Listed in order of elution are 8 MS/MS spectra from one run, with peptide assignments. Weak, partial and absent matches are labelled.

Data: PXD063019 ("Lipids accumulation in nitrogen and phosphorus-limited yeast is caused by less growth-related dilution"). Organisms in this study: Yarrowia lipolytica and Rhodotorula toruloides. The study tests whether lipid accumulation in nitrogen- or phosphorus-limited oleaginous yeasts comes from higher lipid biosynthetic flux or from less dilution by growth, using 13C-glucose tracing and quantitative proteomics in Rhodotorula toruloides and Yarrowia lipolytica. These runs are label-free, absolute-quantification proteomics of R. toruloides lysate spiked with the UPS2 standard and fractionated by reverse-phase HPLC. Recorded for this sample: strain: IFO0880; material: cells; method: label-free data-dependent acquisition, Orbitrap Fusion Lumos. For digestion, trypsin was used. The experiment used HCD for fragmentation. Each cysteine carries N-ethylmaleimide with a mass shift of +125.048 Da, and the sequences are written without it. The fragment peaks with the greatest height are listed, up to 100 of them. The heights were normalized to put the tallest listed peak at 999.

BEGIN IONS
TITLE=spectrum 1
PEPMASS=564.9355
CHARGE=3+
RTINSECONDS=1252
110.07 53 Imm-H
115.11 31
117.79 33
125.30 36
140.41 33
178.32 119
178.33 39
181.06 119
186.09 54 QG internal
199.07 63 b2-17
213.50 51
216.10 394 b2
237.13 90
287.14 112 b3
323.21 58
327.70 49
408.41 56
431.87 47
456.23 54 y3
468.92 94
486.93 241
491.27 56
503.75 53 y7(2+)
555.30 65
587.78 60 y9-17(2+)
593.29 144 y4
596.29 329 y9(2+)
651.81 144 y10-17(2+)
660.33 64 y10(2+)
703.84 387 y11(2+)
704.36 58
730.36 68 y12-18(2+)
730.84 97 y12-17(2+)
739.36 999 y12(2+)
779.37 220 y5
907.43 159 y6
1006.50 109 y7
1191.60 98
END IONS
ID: SQASQGQVQWHQH(ox)R
Certainty: moderate, 70%

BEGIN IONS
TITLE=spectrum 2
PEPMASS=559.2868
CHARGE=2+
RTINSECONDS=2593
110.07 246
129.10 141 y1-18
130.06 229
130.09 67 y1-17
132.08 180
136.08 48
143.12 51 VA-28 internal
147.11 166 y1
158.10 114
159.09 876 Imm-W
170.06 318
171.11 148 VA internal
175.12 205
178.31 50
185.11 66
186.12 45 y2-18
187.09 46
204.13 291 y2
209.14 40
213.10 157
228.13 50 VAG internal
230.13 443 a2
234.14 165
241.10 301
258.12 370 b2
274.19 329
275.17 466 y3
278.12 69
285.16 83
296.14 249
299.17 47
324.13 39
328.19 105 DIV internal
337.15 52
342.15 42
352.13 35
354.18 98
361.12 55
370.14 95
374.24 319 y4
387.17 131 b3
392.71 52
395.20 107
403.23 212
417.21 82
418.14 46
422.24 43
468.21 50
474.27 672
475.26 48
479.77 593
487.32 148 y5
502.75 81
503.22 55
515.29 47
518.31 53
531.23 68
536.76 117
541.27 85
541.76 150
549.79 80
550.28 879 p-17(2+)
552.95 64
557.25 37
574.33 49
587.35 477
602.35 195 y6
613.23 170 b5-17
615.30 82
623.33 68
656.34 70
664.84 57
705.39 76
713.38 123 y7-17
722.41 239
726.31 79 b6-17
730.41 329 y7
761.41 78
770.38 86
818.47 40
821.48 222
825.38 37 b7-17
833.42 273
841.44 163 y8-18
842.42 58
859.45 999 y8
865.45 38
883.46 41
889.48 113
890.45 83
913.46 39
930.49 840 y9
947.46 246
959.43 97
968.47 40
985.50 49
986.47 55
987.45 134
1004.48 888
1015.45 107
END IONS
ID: WAEQDIVAGK at M+1
Certainty: very high, 99%
Share of listed intensity explained: 44%
Backbone bonds with an ion: 9 of 9

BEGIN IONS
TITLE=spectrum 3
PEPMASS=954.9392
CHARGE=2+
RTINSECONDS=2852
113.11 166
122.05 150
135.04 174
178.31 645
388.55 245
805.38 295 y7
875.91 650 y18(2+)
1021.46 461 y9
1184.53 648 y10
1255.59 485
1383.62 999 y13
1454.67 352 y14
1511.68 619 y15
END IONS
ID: ASPAAGAGAAYTDTPVSN(deam)MR
Certainty: moderate, 75%

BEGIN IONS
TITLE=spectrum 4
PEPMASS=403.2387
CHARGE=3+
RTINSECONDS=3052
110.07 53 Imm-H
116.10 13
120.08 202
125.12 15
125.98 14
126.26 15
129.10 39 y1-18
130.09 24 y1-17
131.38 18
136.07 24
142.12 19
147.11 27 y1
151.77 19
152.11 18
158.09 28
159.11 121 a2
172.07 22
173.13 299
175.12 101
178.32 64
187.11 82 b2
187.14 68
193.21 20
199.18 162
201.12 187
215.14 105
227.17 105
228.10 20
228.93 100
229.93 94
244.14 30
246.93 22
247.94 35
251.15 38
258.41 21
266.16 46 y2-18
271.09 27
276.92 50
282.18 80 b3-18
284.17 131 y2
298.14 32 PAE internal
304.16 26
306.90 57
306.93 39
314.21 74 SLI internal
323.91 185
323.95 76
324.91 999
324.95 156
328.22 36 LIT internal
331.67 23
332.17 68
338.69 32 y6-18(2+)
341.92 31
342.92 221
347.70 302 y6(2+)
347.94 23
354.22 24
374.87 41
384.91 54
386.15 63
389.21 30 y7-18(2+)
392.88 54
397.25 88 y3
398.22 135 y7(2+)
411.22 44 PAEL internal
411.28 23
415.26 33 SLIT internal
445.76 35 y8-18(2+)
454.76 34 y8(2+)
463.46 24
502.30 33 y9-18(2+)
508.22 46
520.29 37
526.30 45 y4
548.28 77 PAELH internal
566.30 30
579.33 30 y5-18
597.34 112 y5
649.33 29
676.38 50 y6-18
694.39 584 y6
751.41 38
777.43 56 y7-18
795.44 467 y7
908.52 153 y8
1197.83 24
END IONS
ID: VSLITPAELHK
Certainty: very high, 99%
Share of listed intensity explained: 42%
Backbone bonds with an ion: 9 of 10

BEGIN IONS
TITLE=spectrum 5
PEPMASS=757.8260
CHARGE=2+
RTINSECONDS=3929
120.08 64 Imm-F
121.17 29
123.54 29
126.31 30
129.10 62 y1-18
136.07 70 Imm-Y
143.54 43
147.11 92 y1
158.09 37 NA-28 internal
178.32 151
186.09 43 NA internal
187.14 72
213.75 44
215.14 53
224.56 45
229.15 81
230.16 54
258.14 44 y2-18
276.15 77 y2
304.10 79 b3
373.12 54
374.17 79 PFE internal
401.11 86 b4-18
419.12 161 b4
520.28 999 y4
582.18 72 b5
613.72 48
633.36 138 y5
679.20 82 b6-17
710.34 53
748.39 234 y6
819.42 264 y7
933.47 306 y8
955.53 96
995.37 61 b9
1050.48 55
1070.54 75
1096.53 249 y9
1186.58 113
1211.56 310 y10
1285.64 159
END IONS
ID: N(deam)GMDYNADIPFEK
Certainty: high, 95%
Share of listed intensity explained: 74%
Backbone bonds with an ion: 9 of 12

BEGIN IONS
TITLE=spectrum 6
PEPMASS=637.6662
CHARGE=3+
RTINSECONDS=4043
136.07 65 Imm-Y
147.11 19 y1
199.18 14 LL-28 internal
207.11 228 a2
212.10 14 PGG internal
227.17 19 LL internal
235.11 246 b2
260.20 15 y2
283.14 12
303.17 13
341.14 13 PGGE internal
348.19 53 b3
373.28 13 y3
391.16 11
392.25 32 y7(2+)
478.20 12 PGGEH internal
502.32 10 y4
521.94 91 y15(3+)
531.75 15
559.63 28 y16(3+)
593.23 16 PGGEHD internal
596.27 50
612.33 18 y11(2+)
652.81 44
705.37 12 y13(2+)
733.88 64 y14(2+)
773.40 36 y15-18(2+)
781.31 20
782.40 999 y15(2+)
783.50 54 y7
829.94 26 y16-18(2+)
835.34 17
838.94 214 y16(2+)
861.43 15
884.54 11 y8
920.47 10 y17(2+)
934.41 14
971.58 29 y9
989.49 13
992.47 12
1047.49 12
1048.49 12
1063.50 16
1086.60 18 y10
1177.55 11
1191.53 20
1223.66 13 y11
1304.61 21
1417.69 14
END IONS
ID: AYLPGGEHDSTPALELLK
Certainty: very high, 99%
Share of listed intensity explained: 87%
Backbone bonds with an ion: 14 of 17

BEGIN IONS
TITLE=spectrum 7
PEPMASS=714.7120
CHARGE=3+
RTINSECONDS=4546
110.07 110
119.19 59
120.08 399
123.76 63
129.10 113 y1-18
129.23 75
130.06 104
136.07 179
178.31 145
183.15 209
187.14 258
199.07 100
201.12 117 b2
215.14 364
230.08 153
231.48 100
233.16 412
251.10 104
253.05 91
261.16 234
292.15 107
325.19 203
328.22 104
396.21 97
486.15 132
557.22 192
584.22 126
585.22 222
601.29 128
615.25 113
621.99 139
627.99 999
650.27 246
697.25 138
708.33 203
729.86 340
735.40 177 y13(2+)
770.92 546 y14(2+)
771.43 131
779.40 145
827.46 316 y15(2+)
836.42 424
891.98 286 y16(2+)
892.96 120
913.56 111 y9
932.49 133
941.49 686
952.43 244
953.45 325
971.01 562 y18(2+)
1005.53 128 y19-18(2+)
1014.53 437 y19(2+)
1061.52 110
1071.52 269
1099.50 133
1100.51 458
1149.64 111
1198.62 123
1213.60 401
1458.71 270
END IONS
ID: ISSAEIASICQAAGLQAVRK at M+1
Certainty: high, 90%
Share of listed intensity explained: 21%
Backbone bonds with an ion: 7 of 19

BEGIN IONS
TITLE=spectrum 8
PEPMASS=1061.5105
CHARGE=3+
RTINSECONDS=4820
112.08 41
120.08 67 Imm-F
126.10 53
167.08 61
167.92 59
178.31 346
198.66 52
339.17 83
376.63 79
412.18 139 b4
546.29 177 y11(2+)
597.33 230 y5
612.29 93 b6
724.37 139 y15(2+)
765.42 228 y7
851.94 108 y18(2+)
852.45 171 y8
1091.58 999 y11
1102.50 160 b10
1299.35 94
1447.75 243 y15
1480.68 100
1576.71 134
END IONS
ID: PAQDSLFDLDFGSSPSAPSTAPAASPAPQQPK
Certainty: high, 90%
Share of listed intensity explained: 71%
Backbone bonds with an ion: 9 of 31